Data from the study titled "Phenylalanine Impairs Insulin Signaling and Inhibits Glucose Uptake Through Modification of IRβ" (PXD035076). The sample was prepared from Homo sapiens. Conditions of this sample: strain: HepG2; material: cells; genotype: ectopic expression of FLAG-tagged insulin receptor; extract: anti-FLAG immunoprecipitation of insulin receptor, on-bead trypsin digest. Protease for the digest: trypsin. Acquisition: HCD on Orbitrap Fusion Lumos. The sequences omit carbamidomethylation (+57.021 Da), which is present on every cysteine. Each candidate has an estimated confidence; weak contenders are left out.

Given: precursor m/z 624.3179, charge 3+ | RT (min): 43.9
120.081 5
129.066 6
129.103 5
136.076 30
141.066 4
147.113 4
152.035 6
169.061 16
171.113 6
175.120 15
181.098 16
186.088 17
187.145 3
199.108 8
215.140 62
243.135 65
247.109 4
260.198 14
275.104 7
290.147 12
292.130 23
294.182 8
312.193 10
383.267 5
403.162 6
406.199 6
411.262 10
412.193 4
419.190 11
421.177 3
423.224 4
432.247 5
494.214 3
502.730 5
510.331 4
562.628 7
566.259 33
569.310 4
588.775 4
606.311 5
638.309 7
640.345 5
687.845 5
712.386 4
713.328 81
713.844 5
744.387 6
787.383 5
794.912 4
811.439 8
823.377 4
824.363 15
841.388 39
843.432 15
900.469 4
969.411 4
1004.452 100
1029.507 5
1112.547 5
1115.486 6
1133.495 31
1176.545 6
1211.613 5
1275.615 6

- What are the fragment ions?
  y1+ +K at 147.113, y2+ +L at 260.198, y4+ +GD at 432.247, y5+ +H at 569.310, y6+ +A at 640.345, y7+ +M(ox) at 787.383, y8+ +L at 900.469, y9+ +E at 1029.507, y10+ +M(ox) at 1176.545, y10++ at 588.775, y11+ +V at 1275.615, y11++ at 638.309, y12++ +V at 687.845, y13++ +L at 744.387, y14++ +T at 794.912, y15++ +P at 843.432, y15+++ at 562.628, b2+ +GQ at 186.088, y1-H2O+ at 129.103, y10-CH4SO+ at 1112.547, y11-CH4SO+ at 1211.613, y11-CH4SO++ at 606.311, y13-CH4SO++ at 712.386, y15-CH4SO++ at 811.439, b2-NH3+ at 169.061

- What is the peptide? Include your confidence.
  GQPTLVVM(ox)ELM(ox)AHGDLK
Confidence in the match: secure
Could also be: none close
Probable second peptide in the scan: IEYQFFEDR [z=2] - y1+ at 175.120, b2+ at 243.135, y2+ at 290.147, b3+ at 406.199, y3+ at 419.190, y4+ at 566.259, y5+ at 713.328, y6+ at 841.388, y7+ at 1004.452, y8+ at 1133.495